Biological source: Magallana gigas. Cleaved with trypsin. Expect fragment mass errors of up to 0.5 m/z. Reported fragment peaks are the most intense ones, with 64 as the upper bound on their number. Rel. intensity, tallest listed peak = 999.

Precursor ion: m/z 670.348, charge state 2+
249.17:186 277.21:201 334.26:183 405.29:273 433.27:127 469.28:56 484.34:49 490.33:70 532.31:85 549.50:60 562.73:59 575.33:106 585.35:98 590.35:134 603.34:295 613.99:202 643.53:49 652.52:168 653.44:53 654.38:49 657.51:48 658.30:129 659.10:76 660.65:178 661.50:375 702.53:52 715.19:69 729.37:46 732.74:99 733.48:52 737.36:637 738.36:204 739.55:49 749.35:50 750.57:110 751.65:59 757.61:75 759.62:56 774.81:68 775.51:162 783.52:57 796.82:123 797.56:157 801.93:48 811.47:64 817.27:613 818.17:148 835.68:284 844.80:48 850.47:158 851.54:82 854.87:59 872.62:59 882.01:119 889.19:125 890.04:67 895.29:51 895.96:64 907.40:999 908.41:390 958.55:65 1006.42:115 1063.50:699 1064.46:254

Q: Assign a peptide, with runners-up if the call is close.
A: IYGVGIFEDAAGK, 99%

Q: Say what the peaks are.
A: 249.17 -> a2, 277.21 -> b2, 334.26 -> b3, 405.29 -> a4, 433.27 -> b4, 490.33 -> b5, 532.31 -> y11²⁺, 575.33 -> a6, 585.35 -> b6-H2O, 590.35 -> y6, 603.34 -> b6, 613.99 -> y12²⁺, 661.50 -> p-H2O²⁺, 737.36 -> y7, 738.36 -> y7 isotope, 750.57 -> b7, 751.65 -> b7 isotope, 850.47 -> y8, 851.54 -> y8 isotope, 907.40 -> y9, 908.41 -> y9 isotope, 1006.42 -> y10, 1063.50 -> y11, 1064.46 -> y11 isotope